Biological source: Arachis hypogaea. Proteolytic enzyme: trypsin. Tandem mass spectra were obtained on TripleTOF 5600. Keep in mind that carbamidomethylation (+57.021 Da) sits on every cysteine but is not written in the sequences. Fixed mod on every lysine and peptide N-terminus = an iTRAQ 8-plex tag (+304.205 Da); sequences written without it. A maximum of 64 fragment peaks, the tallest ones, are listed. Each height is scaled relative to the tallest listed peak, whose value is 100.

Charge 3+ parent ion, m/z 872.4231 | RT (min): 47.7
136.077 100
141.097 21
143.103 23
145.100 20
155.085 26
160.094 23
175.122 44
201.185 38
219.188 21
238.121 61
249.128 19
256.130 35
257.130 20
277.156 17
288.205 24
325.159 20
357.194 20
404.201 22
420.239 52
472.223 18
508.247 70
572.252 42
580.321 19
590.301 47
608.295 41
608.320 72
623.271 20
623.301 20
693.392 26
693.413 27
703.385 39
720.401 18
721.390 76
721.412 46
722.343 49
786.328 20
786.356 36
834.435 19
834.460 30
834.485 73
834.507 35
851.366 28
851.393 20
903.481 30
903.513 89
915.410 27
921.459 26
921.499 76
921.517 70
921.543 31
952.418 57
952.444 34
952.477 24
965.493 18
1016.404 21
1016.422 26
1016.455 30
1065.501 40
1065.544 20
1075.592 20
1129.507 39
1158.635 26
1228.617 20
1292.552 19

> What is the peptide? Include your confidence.
DTSLLSPGTFYLTEVDSM[+15.9949]YR
ID confidence: high
Not ruled out: none

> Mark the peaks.
immonium Y 136.077
b6-H2O 903.513
b5 834.485
b3 608.320
y4-CH4SO 508.247
b6 921.517
b1 420.239
y6-CH4SO 722.343
b3-H2O 590.301
b4 721.412
y1 175.122
y4 572.252
b4-H2O 703.385
y9 1129.507
y6 786.356
PGT internal 256.130
y8 1016.422
b9-H2O 1158.635
y7-CH4SO 851.393
b8 1075.592
a3 580.321